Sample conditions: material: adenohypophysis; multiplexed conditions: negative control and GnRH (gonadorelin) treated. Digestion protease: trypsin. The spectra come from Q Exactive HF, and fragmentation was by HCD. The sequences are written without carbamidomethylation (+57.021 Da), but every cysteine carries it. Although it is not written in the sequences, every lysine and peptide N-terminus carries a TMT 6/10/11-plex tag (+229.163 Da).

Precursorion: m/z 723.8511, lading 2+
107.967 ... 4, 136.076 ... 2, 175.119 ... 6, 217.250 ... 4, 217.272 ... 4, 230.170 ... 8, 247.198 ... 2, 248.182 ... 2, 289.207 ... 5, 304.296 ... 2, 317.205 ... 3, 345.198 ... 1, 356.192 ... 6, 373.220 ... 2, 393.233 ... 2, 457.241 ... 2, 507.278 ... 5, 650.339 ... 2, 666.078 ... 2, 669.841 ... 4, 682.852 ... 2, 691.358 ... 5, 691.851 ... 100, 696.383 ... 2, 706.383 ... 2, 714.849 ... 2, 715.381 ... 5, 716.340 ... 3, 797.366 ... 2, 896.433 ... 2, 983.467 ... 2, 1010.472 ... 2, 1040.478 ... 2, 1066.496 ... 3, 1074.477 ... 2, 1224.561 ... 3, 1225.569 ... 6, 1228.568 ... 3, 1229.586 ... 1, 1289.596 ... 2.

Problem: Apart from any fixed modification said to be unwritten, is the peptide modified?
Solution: Yes, oxidation on M2.

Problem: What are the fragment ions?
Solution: y1 at 175.119, y3 at 373.220, y6 at 797.366, y7 at 896.433, y8 at 983.467, b1 at 317.205, b4 at 650.339, b7 at 1074.477, y3-17 at 356.192, y4-17 at 457.241, y9-64 at 1066.496, a1 at 289.207, precursor-64^2+ at 691.851, precursor-18^2+ at 714.849, imm Y at 136.076, cleaved tag at 230.170

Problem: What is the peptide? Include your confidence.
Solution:
  SM(+15.99)SVYCTPTR | 99%

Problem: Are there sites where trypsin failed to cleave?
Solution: There are none.

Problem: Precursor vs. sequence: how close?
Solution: The m/z should be 723.8496 in theory, so the error is +2.1 ppm.

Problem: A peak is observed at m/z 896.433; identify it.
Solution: That's y7 at m/z 896.433, in other words the last 7 residues (VYCTPTR), charge 1+.

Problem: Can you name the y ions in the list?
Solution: y1, y3, y6, y7 and y8.